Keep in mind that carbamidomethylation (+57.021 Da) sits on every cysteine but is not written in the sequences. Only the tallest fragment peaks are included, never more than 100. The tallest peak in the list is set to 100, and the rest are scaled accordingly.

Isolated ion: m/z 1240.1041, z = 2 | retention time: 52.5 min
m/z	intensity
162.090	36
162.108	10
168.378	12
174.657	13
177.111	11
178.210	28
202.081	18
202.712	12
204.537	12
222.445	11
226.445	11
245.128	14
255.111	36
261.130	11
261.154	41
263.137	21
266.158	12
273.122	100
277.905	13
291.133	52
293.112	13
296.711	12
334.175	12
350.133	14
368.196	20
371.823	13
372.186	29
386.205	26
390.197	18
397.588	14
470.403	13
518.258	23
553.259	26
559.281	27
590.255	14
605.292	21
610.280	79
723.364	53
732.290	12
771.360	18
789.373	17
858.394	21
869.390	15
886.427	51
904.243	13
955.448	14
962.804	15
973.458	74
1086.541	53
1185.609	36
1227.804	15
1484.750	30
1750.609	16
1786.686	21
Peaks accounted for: a1 (162.090), int(NS) (202.081), y2 (261.154), a2 (263.137), b2-H2O (273.122), b2 (291.133), int(YE) (293.112), int(YLG) (334.175), int(GYE) (350.133), y3-H2O (372.186), b3-H2O (386.205), y3 (390.197), b4 (518.258), y4 (553.259), b5 (605.292), y5 (610.280), y6 (723.364), b7-H2O (789.373), y7 (886.427), y8-H2O (955.448), y8 (973.458), y9 (1086.541), y10 (1185.609), y13 (1484.750)
Sequences that fit:
  (ac)-FTLNSTTSTGEIVISYLGYENK - 90%
Modifications: acetylation on the N-terminus | Molecular formula: C111H171N25O39 | Intensity explained: 65% | Backbone bonds with an ion: 13 of 21 | From protein: SusC-like TonB-dependent receptor (Fjoh_0736, A5FLZ8) | Order not fixed by the main ion series: F1-T2, L3-N4, T6-T9, G10-I12, N21-K22

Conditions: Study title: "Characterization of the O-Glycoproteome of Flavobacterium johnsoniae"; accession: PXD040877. Species sampled: Flavobacterium johnsoniae UW101. Sample conditions: strain: UW101; material: soluble fraction; extract: SDS-PAGE gel bands, trypsin digest. Digested with trypsin. Which instrument? Orbitrap Fusion Lumos.